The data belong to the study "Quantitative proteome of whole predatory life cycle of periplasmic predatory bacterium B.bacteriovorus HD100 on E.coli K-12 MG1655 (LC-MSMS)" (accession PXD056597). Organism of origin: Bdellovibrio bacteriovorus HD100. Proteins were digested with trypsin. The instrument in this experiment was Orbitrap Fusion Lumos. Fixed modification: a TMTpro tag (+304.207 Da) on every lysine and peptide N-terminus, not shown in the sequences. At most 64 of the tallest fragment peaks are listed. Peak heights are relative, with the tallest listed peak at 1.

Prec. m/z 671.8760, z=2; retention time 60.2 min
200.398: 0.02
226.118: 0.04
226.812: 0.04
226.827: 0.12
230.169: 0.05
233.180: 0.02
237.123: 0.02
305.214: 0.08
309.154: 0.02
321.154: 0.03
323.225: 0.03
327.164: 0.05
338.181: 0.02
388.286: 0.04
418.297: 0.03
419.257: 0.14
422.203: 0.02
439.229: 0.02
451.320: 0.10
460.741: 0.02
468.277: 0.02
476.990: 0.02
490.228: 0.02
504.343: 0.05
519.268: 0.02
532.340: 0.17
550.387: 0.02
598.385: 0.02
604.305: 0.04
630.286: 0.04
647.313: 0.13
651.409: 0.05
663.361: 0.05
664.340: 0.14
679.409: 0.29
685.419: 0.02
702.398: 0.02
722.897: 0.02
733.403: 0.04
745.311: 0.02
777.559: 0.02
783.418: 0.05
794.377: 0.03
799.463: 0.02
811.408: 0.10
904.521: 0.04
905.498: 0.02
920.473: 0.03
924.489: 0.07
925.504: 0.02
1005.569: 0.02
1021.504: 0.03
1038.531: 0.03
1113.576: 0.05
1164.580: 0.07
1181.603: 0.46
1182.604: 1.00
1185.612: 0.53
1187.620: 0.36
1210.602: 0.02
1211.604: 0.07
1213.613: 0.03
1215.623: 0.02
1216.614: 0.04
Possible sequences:
* NIFPQTYR, near certain
Modifications: only the fixed ones | Precursor error: +0.6 ppm | Backbone bonds with an ion: 5 of 7 | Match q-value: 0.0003 | From protein: Putative lipoprotein (Bd0296, Q6MR05) | Location: 110-117 | Species: Bdellovibrio bacteriovorus | Precursor neutral mass: 1341.737 Da | Residues whose order the peaks leave open: P4-Q5, Y7-R8
Matched peaks:
305.21,whole tag
309.15,internal-PQT-H2O
321.15,y_2-NH3
327.16,internal-PQT
338.18,y_2
419.26,b_1
422.20,y_3-NH3
439.23,y_3
490.23,internal-PQTY
504.34,a_2
532.34,b_2
647.31,y_5-NH3
651.41,a_3
663.36,parent-NH3(2+)
664.34,y_5
679.41,b_3
794.38,y_6-NH3
811.41,y_6
904.52,b_5
924.49,y_7
1005.57,b_6